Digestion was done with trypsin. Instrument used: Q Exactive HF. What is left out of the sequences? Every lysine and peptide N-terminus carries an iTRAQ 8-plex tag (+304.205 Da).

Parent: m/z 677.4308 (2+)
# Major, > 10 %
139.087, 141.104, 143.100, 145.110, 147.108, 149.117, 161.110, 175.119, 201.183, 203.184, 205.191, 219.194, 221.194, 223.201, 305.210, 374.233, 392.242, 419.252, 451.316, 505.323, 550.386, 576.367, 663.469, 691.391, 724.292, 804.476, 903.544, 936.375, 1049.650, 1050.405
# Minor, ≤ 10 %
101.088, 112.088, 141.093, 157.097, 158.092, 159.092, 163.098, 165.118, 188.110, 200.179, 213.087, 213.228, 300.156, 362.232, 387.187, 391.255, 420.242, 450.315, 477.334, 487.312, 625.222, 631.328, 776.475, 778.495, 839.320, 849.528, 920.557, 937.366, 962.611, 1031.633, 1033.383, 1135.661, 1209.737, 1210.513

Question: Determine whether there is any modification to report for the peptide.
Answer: No, none.

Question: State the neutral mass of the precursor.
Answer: Subtract 1.00728 from the m/z and multiply the result by 2: 1352.847 Da.

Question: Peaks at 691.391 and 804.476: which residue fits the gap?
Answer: Gap of 113.085 observed, consistent with residue mass 113.084 for leucine or isoleucine (L/I).

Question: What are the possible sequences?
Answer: SLADIVK
Confidence in the match: confident, 99%
Also possible: none

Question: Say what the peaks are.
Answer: internal-LAD (300.156) | cleaved tag (305.210) | b1 (392.242) | y1 (451.316) | a2 (477.334) | b2-H2O (487.312) | b2 (505.323) | y2 (550.386) | b3 (576.367) | y3 (663.469) | b4 (691.391) | a5 (776.475) | y4 (778.495) | b5 (804.476) | y5 (849.528) | b6 (903.544) | y6 (962.611)